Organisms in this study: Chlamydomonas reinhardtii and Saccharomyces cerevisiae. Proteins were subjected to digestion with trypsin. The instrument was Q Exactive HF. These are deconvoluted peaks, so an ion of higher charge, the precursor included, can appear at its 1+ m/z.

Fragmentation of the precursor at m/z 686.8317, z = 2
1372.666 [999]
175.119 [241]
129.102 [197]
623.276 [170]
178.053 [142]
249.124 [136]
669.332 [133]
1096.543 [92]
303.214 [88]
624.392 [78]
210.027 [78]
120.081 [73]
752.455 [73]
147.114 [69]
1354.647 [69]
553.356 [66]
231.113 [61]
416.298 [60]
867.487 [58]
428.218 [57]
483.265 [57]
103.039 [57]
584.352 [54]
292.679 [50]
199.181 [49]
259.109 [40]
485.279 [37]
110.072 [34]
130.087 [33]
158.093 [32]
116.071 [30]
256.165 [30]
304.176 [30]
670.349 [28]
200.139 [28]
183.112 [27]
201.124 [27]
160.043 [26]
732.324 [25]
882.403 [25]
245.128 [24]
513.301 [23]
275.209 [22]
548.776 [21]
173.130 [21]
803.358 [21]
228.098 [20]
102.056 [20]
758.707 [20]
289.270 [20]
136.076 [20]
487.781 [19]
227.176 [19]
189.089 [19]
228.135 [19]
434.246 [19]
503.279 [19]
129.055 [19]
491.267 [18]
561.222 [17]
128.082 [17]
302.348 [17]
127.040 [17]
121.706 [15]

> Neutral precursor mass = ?
1371.649 Da, calculated as (m/z − 1.00728) × 2.

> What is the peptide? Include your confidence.
EFDNDQAHIKR
ID confidence: 0.99

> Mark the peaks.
{"a1": 102.06, "immonium H": 110.07, "immonium F": 120.08, "y1-17": 158.09, "y1": 175.12, "a2": 249.12, "b2-18": 259.11, "y2": 303.21, "y3": 416.30, "y7^2+": 434.25, "y8^2+": 491.27, "y9^2+": 548.78, "y4": 553.36, "y5": 624.39, "y6": 752.46, "y7": 867.49, "y9": 1096.54, "precursor": 1372.67}

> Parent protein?
Cysteine desulfurase, mitochondrial (NFS1, P25374, Saccharomyces cerevisiae), residues 355 to 365.

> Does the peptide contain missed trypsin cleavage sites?
1 altogether: after K10.

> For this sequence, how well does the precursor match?
Computed m/z 686.8338, giving -3.1 ppm error.